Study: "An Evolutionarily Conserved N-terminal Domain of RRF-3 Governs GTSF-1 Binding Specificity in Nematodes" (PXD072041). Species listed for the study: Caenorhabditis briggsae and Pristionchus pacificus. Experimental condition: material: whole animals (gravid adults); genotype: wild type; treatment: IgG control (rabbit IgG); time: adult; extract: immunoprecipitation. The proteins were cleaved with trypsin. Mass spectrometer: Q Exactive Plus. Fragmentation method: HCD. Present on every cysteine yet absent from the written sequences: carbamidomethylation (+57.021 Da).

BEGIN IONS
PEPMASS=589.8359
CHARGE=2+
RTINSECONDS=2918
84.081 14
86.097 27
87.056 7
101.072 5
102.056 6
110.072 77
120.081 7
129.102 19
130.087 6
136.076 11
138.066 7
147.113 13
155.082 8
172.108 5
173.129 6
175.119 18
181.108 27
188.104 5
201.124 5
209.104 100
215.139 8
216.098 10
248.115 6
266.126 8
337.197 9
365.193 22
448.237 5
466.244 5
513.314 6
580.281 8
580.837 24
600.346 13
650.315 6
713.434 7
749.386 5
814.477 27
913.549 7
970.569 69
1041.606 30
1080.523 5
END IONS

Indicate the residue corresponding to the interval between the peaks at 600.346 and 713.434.
Gap 113.088: leucine or isoleucine (L/I), residue mass 113.084.

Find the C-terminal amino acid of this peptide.
That is arginine (R).

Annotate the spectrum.
ion	m/z
immonium L/I	86.097
immonium Q	101.072
immonium H	110.072
internal VT-CO	173.129
y1	175.119
a2	181.108
internal VT	201.124
b2	209.104
internal TL	215.139
b3-H2O	248.115
b3	266.126
a4	337.197
b4	365.193
b5-H2O	448.237
b5	466.244
y4	513.314
p-H2O++	580.837
y5	600.346
y6	713.434
y7	814.477
y8	913.549
y9	970.569
y10	1041.606

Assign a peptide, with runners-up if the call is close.
* HAGVTLSPLQR (confidence 0.99)

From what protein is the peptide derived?
Plst-1 (WBGene00117179, A0A2A6BI66, Pristionchus pacificus), residues 301 to 311.

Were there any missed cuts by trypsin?
Zero.

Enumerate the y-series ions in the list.
y1, y4, y5, y6, y7, y8, y9 and y10.

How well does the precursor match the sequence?
Error +0.4 ppm vs. calculated m/z 589.8357.